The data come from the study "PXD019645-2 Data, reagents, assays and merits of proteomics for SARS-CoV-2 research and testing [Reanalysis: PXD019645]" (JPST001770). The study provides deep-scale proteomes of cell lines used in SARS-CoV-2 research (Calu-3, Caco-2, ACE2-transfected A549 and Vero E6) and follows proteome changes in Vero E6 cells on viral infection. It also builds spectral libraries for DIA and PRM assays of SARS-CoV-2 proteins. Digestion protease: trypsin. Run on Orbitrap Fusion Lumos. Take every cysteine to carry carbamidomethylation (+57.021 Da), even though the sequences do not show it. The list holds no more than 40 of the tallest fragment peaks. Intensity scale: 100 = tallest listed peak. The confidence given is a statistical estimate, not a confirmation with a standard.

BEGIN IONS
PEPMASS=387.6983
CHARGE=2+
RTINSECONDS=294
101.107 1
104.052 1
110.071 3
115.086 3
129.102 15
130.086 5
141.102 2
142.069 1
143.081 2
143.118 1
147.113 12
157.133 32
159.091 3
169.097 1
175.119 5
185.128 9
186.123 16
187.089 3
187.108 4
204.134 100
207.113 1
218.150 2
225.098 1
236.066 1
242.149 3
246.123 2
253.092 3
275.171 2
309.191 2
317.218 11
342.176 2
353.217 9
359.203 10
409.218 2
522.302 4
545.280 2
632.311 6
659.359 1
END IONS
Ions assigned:
175.119 y1
359.203 y3
545.280 y4
632.311 y5
143.081 b2
342.176 y3-NH3
115.086 a2
159.091 imm W
Candidate peptides: {"AASWPSR": 0.90}
PTMs: none
Chemical formula: C34H51N11O10
Mass error: +0.0 ppm
Backbone bonds with an ion: 4 of 6
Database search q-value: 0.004
Measured neutral mass: 773.382 Da
Residues whose order the peaks leave open: P5-S6